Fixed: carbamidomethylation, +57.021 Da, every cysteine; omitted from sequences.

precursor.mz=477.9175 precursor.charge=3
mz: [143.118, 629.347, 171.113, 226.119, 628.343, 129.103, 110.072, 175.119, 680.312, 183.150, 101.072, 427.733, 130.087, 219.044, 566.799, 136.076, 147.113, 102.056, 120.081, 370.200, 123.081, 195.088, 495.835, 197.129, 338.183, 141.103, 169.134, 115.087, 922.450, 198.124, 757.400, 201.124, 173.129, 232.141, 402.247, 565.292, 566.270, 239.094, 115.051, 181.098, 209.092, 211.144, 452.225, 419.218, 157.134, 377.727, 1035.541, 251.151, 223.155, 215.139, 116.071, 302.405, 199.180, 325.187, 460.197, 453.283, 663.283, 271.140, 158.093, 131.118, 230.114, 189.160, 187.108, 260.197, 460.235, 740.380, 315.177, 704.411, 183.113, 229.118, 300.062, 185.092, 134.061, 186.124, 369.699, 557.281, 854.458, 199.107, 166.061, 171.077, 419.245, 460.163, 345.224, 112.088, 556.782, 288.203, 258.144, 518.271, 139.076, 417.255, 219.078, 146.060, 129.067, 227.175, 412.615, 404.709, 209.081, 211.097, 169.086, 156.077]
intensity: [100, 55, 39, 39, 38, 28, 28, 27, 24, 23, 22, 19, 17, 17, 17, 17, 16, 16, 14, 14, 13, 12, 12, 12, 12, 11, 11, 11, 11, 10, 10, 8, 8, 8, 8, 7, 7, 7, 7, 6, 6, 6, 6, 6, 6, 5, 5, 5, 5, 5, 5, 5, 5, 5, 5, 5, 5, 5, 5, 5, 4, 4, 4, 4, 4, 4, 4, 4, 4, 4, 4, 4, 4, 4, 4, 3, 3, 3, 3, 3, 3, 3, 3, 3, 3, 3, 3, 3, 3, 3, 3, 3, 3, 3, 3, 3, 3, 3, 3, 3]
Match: GLEPLK[+114.0429]NNNYR (high, 99%)
PTMs: a diglycine remnant of ubiquitin on K6
Precursor error: +2.8 ppm
Intensity explained: 30%
Bonds covered: 9 of 10
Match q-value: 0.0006
Source protein: Glutamate--cysteine ligase catalytic subunit (GCLC, P48506)
Location: 313-323
Peak annotations: 102.056 [immonium E] | 112.088 [immonium R-NH3] | 136.076 [immonium Y] | 143.118 [a2] | 158.093 [y1-NH3] | 171.113 [b2] | 175.119 [y1] | 338.183 [y2] | 452.225 [y3] | 453.283 [int PLK[+114.0429]] | 518.271 [y7²⁺] | 566.270 [y4] | 566.799 [y8²⁺] | 663.283 [y5-NH3] | 680.312 [y5] | 922.450 [y6] | 1035.541 [y7]
Probably mixed in: VPQPEGLGR/2 at m/z 476.76, with 197.129 [b2] | 232.141 [y2] | 325.187 [b3] | 345.224 [y3] | 402.247 [y4] | 628.343 [y6]

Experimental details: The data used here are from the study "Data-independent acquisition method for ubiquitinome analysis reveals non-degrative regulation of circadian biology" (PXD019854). Species: Homo sapiens. Recorded for this sample: strain: U2OS; material: cells; treatment: MG132 (proteasome inhibitor); dose: 10 µM; time: 4 h; medium: DMEM with 10% fetal bovine serum; extract: diGly (K-ε-GG) antibody enrichment; fraction: pool P1. The digesting enzyme was trypsin. These are HCD spectra acquired on Q Exactive.